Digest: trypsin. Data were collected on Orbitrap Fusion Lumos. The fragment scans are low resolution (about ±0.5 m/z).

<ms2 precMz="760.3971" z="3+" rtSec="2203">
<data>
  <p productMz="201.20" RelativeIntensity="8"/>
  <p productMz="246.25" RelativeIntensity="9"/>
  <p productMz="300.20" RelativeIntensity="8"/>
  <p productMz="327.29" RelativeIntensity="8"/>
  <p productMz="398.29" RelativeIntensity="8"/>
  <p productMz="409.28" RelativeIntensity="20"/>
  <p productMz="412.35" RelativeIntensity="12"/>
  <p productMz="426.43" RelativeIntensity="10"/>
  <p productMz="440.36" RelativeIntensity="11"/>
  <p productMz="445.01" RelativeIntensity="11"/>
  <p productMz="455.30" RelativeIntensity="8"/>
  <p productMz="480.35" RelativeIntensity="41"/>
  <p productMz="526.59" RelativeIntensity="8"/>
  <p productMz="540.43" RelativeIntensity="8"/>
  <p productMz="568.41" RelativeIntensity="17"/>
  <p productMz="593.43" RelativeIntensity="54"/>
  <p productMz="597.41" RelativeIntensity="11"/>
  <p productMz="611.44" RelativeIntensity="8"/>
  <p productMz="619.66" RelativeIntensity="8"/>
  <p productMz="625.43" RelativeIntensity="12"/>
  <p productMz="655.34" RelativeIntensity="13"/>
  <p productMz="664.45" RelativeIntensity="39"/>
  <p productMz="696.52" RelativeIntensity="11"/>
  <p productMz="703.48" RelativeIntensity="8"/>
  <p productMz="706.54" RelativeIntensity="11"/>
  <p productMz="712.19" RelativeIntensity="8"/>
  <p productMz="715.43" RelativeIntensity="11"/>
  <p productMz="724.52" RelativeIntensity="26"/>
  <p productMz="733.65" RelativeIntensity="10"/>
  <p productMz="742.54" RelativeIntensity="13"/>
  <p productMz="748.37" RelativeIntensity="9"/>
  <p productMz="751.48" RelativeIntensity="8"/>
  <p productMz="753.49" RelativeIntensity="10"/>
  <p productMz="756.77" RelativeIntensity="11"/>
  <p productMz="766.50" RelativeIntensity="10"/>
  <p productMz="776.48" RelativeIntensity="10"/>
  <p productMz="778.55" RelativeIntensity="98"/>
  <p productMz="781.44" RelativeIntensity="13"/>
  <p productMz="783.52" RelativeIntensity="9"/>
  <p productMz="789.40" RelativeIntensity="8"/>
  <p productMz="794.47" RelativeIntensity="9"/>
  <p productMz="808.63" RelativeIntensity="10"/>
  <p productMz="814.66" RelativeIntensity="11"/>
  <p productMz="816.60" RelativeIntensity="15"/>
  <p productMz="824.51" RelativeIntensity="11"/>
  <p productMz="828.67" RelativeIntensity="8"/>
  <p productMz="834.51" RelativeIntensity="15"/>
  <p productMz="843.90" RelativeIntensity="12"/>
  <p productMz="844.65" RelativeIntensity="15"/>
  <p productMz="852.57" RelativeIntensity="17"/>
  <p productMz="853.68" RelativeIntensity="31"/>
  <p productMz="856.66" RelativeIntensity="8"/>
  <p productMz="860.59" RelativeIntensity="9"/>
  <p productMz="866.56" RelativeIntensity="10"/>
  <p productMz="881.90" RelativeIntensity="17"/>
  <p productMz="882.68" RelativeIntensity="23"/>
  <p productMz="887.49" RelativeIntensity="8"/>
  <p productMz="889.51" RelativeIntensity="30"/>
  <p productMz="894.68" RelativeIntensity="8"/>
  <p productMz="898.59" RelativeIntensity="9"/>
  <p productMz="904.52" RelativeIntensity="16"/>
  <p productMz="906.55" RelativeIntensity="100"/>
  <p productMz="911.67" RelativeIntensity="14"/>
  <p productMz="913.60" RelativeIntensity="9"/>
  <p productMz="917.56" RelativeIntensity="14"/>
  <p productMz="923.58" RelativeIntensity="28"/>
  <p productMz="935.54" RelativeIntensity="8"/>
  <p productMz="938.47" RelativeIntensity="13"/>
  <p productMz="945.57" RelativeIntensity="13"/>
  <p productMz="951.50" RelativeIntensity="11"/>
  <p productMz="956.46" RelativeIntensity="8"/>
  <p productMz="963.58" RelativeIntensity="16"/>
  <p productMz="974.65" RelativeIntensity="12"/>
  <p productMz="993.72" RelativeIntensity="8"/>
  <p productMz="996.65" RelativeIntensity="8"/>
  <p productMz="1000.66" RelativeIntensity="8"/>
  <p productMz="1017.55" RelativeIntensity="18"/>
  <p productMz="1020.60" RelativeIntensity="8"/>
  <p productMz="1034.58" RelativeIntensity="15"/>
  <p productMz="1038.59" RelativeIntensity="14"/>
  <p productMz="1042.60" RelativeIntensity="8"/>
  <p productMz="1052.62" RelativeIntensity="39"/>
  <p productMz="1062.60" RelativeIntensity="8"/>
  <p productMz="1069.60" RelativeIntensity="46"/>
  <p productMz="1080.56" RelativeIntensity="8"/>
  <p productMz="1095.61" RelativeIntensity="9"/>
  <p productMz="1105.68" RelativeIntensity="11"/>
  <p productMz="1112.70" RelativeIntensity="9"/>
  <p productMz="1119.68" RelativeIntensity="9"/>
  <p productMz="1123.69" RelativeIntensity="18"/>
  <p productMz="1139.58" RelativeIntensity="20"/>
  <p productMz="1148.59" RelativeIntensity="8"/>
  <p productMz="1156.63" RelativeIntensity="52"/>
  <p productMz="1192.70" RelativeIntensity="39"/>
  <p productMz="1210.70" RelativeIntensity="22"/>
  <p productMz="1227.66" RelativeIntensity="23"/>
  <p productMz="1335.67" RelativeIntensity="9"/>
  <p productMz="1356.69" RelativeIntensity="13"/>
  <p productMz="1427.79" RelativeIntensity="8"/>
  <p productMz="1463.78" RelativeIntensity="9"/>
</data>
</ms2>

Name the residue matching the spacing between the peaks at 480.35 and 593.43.
Delta = 113.08; match: leucine or isoleucine (L/I) (residue mass 113.08).

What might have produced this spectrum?
LGVGIQGVGAAEASYQNALAYAR, 99%

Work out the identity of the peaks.
246.25 y2 | 409.28 y3 | 480.35 y4 | 593.43 y5 | 664.45 y6 | 906.55 y8 | 1069.60 y9 | 1156.63 y10 | 1227.66 y11 | 1356.69 y12 | 1427.79 y13 | 856.66 y17 2+ | 327.29 b4 | 440.36 b5 | 568.41 b6 | 625.43 b7 | 724.52 b8 | 781.44 b9 | 852.57 b10 | 923.58 b11 | 1052.62 b12 | 1123.69 b13 | 1210.70 b14 | 751.48 b16 2+ | 808.63 b17 2+ | 843.90 b18 2+ | 1017.55 b21 2+ | 889.51 y8-NH3 | 1139.58 y10-NH3 | 996.65 y20-H2O 2+ | 834.51 b10-H2O | 1105.68 b13-H2O | 1192.70 b14-H2O | 742.54 b16-H2O 2+ | 412.35 a5 | 540.43 a6 | 696.52 a8 | 753.49 a9 | 778.55 y7 or y15 2+

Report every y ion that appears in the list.
y2, y3, y4, y5, y6, y8, y9, y10, y11, y12, y13 and y17.